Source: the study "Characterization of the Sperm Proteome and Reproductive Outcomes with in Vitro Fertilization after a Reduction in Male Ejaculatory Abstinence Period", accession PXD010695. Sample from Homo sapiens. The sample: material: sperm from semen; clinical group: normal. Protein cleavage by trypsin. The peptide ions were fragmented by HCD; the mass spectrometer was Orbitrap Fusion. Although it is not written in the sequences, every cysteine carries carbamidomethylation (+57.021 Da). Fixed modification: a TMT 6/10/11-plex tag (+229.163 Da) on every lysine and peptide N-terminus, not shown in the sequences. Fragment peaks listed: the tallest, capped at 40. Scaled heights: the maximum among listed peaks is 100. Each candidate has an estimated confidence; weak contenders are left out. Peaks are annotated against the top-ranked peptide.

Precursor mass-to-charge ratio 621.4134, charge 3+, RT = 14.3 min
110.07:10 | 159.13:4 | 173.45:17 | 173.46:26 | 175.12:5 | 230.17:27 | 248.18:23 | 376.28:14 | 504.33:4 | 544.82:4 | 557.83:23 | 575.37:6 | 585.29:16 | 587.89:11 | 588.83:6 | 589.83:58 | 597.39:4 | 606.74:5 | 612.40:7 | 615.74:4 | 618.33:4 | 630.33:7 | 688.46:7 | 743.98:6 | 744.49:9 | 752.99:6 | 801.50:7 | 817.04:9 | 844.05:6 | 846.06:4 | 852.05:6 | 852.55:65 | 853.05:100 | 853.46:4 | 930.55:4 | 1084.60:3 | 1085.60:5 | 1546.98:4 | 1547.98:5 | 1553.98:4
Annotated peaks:
230.17: tag ion
376.28: y1
587.89: b4++
744.49: b7++ 13C
688.46: y4
743.98: b7++
575.37: y3
504.33: y2
Best hit: KKTELAQK
Est. probability: 90%
Molecular formula: C73[13C]16H156N16[15N]4O21
Calculated monoisotopic mass: 1861.2172 Da
Precursor error: +0.6 ppm
Bonds covered: 4 of 7
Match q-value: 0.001